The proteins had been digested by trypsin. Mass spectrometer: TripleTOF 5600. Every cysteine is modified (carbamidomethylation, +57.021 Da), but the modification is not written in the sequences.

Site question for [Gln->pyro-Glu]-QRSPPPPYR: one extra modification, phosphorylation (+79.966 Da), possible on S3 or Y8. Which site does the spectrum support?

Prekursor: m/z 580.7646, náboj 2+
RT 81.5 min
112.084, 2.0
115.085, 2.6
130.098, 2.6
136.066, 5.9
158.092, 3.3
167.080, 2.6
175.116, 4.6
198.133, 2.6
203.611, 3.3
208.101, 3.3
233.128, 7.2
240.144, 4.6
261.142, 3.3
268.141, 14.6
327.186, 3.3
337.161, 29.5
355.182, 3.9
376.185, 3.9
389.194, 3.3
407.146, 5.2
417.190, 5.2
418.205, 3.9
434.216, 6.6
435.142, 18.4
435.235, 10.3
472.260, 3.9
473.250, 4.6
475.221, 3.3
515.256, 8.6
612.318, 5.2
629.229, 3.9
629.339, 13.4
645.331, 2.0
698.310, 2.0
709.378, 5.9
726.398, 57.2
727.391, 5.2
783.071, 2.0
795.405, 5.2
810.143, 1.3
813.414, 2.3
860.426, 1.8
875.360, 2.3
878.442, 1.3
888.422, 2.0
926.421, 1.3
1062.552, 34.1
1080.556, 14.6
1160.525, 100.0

A modification at S3 accounts for b3 at 435.142, y5 at 629.339 and y6 at 726.398, whereas one at Y8 does not. Site = S3; peptide = [Gln->pyro-Glu]-QRS[Phospho]PPPPYR.

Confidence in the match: very strong, 99%
Peak assignments: [(158.092, "y1-NH3"), (175.116, "y1"), (240.144, "a2"), (268.141, "b2"), (337.161, "b3-H3PO4"), (355.182, "y6-NH3²⁺"), (407.146, "a3"), (418.205, "y3-NH3"), (434.216, "b4-H3PO4"), (435.142, "b3"), (435.235, "y3"), (515.256, "y4-NH3"), (612.318, "y5-NH3"), (629.339, "y5"), (709.378, "y6-NH3"), (726.398, "y6"), (795.405, "y7-H3PO4"), (888.422, "b8-H3PO4"), (1160.525, "precursor")]